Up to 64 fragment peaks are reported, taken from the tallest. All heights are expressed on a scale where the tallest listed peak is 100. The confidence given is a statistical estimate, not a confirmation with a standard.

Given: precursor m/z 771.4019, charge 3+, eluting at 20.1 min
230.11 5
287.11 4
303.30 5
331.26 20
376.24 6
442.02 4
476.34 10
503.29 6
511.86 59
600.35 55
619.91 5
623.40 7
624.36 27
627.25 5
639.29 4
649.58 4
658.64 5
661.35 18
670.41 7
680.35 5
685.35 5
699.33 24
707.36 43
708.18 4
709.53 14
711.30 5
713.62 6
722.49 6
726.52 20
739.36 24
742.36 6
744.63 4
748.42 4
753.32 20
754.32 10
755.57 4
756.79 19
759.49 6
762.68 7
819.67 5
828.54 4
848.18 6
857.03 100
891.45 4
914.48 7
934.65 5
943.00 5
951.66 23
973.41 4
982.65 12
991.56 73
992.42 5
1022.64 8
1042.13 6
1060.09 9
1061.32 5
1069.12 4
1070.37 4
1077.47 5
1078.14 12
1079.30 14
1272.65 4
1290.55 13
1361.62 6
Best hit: [TMT6plex]-TPGN[Deamidated]GDGGSTSEAPQPPRK[TMT6plex] 99%
PTMs: a TMT 6/10/11-plex tag on the N-terminus, deamidation on N4 and a TMT 6/10/11-plex tag on K19 | Calculated mass: 2311.1810 Da | Bonds covered: 12 of 18 | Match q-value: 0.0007 | Source protein: Mortality factor 4-like protein 2 (MORF4L2, Q15014) | Position in protein: 82-100 | Organism: Homo sapiens | Order not shown by the fragments: D6-G7, G8-S9, S11-E12, P14-Q15, P16-R18
Identified fragments: 376.24 y(1) | 726.52 y(4) | 951.66 y(6) | 1022.64 y(7) | 511.86 y(7)^2+ | 619.91 y(9)^2+ | 670.41 y(10)^2+ | 742.36 y(12)^2+ | 828.54 y(14)^2+ | 857.03 y(15)^2+ | 914.48 y(16)^2+ | 943.00 y(17)^2+ | 991.56 y(18)^2+ | 331.26 b(1) | 600.35 b(4) | 973.41 b(9) | 1290.55 b(12) | 1361.62 b(13) | 709.53 y(4)-NH3 | 982.65 y(18)-H2O^2+ | 639.29 b(5)-H2O | 1272.65 b(12)-H2O | 303.30 a(1) | 476.34 y(6)^2+ or y(11)^3+ | 661.35 y(10)-H2O^2+ or y(18)^3+

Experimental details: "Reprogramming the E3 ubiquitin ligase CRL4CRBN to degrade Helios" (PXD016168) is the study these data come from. This sample is of Homo sapiens origin. Experimental condition: run type: fraction series; strain: Jurkat; material: cells; health: T-cell acute lymphoblastic leukemia cell line; time: 4 hours; tmt channels: vehicle (DMSO) x3, ALV1 1 µM, ALV2 1 µM; fraction: 9. Digest: trypsin. The spectra come from Orbitrap Fusion Lumos, and fragmentation was by CID. The fragment scans are low resolution (about ±0.5 m/z).